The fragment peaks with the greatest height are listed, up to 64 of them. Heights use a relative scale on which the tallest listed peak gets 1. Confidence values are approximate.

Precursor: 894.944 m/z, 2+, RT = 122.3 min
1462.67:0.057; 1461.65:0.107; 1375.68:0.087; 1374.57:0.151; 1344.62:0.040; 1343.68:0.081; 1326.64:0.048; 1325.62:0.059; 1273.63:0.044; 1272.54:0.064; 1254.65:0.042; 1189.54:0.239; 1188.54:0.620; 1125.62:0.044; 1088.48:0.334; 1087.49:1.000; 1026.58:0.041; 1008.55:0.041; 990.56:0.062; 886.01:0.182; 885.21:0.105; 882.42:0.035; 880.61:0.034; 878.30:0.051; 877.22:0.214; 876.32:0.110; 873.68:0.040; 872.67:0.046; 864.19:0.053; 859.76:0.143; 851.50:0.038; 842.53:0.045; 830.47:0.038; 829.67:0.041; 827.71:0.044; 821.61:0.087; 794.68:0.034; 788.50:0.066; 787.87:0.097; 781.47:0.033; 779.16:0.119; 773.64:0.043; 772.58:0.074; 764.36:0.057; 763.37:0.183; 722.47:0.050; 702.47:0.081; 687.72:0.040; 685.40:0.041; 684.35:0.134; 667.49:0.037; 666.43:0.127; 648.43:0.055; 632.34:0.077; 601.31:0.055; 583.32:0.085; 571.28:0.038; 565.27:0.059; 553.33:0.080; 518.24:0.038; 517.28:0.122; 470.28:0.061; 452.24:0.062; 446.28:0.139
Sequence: ITLSWTPNIMDAPDSK
P(correct): 0.99
Other contenders: none
Modifications: none
Molecular formula: C79H125N19O26S
Calculated mass: 1787.8764 Da
Matched intensity: 68%
Bond coverage: 11 of 15
Measured neutral mass: 1787.873 Da
Residues the ladder does not order: I1-T2, P13-K16
Fragment ions:
1462.67:0.057 (y13+i); 1461.65:0.107 (y13); 1375.68:0.087 (y12+i); 1374.57:0.151 (y12); 1344.62:0.040 (b12+i); 1343.68:0.081 (b12); 1326.64:0.048 (?); 1325.62:0.059 (b12-H2O); 1273.63:0.044 (b11+i); 1272.54:0.064 (b11); 1254.65:0.042 (b11-H2O); 1189.54:0.239 (y11+i); 1188.54:0.620 (y11); 1125.62:0.044 (?); 1088.48:0.334 (y10+i); 1087.49:1.000 (y10); 1026.58:0.041 (b9); 1008.55:0.041 (b9-H2O); 990.56:0.062 (y9); 886.01:0.182 (parent-H2O²⁺); 885.21:0.105 (?); 882.42:0.035 (?); 880.61:0.034 (?); 878.30:0.051 (?); 877.22:0.214 (?); 876.32:0.110 (y8); 873.68:0.040 (?); 872.67:0.046 (?); 864.19:0.053 (?); 859.76:0.143 (?); 851.50:0.038 (?); 842.53:0.045 (?); 830.47:0.038 (?); 829.67:0.041 (?); 827.71:0.044 (?); 821.61:0.087 (?); 794.68:0.034 (?); 788.50:0.066 (?); 787.87:0.097 (y14²⁺); 781.47:0.033 (b7-H2O); 779.16:0.119 (?); 773.64:0.043 (?); 772.58:0.074 (?); 764.36:0.057 (y7+i); 763.37:0.183 (y7); 722.47:0.050 (?); 702.47:0.081 (b6); 687.72:0.040 (?); 685.40:0.041 (?); 684.35:0.134 (b6-H2O); 667.49:0.037 (?); 666.43:0.127 (?); 648.43:0.055 (?); 632.34:0.077 (y6); 601.31:0.055 (b5); 583.32:0.085 (b5-H2O); 571.28:0.038 (?); 565.27:0.059 (?); 553.33:0.080 (?); 518.24:0.038 (y5+i); 517.28:0.122 (y5); 470.28:0.061 (?); 452.24:0.062 (?); 446.28:0.139 (y4)

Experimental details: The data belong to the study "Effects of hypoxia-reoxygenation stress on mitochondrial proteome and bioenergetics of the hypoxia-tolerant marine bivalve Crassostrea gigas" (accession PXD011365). Species: Magallana gigas. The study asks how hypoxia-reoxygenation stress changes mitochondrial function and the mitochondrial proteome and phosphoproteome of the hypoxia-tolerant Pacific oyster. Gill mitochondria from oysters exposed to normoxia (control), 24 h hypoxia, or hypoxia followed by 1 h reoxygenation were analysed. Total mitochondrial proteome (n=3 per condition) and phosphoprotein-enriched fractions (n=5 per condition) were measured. Recorded for this sample: material: gill mitochondria; extract: phosphoprotein-enriched mitochondrial proteins. Proteins were proteolysed with trypsin. Which fragmentation method? CID. Expect fragment mass errors of up to 0.5 m/z.